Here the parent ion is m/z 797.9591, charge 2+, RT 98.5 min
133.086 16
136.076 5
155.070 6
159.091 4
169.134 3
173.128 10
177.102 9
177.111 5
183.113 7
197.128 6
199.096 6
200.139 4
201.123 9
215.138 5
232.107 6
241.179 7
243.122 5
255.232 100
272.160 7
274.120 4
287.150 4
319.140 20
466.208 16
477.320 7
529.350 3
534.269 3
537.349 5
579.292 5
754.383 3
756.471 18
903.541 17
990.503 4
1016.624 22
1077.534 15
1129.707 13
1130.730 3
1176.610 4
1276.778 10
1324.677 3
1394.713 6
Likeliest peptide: [+57.0215]-FNFILFGAVIAAVR - 40%
Measured neutral mass: 1593.904 Da
Ion assignments:
ion	m/z
a1	177.10
b2	319.14
b3	466.21
y5	529.35
b4	579.29
y8	756.47
y9	903.54
y10	1016.62
y11	1129.71
y12	1276.78

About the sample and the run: Species sampled: Drosophila melanogaster. The sample: material: ovary; genotype: transgenic Zucchini-TurboID; treatment: bait: Zucchini-TurboID; extract: streptavidin-enriched biotinylated peptides. Protease used: trypsin. Instrument: Orbitrap Eclipse (fragmentation by HCD).